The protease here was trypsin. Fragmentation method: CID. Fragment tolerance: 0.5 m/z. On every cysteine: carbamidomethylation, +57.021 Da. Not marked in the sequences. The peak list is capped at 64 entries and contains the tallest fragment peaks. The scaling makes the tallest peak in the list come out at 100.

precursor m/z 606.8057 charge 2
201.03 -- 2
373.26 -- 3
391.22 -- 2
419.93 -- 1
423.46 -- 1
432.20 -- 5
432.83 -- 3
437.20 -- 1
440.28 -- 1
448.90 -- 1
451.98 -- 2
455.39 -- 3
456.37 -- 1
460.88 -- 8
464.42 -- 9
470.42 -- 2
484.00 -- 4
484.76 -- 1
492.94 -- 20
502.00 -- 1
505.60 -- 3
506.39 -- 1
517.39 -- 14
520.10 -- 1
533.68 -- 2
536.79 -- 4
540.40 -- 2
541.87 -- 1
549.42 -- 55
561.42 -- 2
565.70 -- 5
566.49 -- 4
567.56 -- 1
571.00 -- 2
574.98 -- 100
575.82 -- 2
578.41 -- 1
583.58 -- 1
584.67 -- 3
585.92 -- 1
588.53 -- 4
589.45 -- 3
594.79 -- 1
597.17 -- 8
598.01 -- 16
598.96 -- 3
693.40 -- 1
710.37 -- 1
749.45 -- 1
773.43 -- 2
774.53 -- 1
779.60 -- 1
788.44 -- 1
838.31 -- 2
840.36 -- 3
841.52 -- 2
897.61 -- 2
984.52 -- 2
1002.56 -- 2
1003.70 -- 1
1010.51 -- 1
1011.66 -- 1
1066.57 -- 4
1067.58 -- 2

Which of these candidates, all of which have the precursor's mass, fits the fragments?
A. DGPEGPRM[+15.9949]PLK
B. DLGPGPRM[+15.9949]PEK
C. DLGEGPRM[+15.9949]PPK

It's B: DLGPGPRM[+15.9949]PEK.

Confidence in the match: 0.99
Annotation:
201.03 a2
373.26 y3
455.39 y8-H2O 2+
464.42 y8 2+
492.94 y9 2+
549.42 y10 2+
598.01 p-H2O 2+
840.36 b8
841.52 b8 isotope
1066.57 b10
1067.58 b10 isotope